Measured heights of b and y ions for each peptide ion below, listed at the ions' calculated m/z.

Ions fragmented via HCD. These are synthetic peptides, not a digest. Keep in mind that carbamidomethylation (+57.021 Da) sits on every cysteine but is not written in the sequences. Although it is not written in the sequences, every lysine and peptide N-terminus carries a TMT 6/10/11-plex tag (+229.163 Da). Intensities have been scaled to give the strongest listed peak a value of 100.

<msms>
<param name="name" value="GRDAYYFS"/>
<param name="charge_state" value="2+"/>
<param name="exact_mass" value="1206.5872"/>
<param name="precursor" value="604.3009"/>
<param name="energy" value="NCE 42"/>
<mzs>396.714 792.420 315.182 253.118 478.245 629.357 955.484 558.320 443.293 551.780 106.050 287.192 921.410</mzs>
<intensities>100 61 57 54 52 30 24 22 15 13 11 7 7</intensities>
<ann>"b5^2" "b5" "b4^2" "y2" "b6^2" "b4" "b6" "b3" "b2" "b7^2" "y1" "b1" "y7"</ann>
</msms>

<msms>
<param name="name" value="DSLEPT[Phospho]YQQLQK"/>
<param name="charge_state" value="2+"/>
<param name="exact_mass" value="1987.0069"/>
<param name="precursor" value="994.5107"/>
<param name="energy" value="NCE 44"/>
<mzs>432.229 674.356 345.197 545.313 376.276 504.334 617.418 745.477 873.536 1036.599</mzs>
<intensities>100 87 70 61 55 35 23 10 3 3</intensities>
<ann>"b2" "b4" "b1" "b3" "y1" "y2" "y3" "y4" "y5" "y6"</ann>
</msms>

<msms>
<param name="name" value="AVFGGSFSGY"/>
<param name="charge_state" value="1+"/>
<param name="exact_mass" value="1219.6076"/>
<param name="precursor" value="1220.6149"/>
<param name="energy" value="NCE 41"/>
<mzs>301.207 400.276 547.344 604.366 661.387 748.419 182.081 239.103</mzs>
<intensities>100 45 13 12 10 5 2 1</intensities>
<ann>"b1" "b2" "b3" "b4" "b5" "b6" "y1" "y2"</ann>
</msms>

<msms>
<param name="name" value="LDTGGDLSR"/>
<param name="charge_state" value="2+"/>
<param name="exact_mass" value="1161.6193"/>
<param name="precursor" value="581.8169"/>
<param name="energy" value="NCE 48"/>
<mzs>175.119 375.235 458.281 788.399 705.353 343.254 673.372 262.151 616.350 559.329 604.305 490.262 547.283</mzs>
<intensities>100 81 61 57 33 27 19 16 13 9 6 5 4</intensities>
<ann>"y1" "y3" "b2" "b6" "y7" "b1" "b5" "y2" "b4" "b3" "y6" "y4" "y5"</ann>
</msms>

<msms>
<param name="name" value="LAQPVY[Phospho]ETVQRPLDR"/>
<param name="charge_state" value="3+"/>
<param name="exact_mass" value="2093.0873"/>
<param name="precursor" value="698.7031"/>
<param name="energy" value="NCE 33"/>
<mzs>175.119 542.350 960.495 492.783 776.880 500.283 343.254 414.291 392.725 797.913 738.471 876.427 328.696 442.259 557.304 290.146 678.819 981.501 1110.543 902.982 656.384 840.909 1211.591 1310.660 1356.631 1438.718 1552.752 403.230</mzs>
<intensities>100 65 49 37 34 30 25 24 23 17 16 16 12 12 10 6 5 5 5 4 2 2 2 2 2 2 2 1</intensities>
<ann>"y1" "b3" "b14^2" "y8^2" "y12^2" "y4" "b1" "b2" "y6^2" "b11^2" "b5" "y14^2" "y5^2" "y7^2" "y9^2" "y2" "y10^2" "b6" "b7" "b13^2" "y5" "y13^2" "b8" "b9" "y10" "b10" "y12" "y3"</ann>
</msms>

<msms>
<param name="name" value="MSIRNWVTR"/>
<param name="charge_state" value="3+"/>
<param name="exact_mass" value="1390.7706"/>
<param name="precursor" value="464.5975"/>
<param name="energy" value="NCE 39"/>
<mzs>175.119 448.243 561.327 675.357 375.235 359.218 416.233 509.279 276.167 558.813 609.337 361.211 516.291 472.775</mzs>
<intensities>100 50 39 32 31 30 27 27 25 23 22 15 14 3</intensities>
<ann>"y1" "b2" "b3" "y5" "y3" "b4^2" "y6^2" "b6^2" "y2" "b7^2" "b8^2" "b1" "y8^2" "y7^2"</ann>
</msms>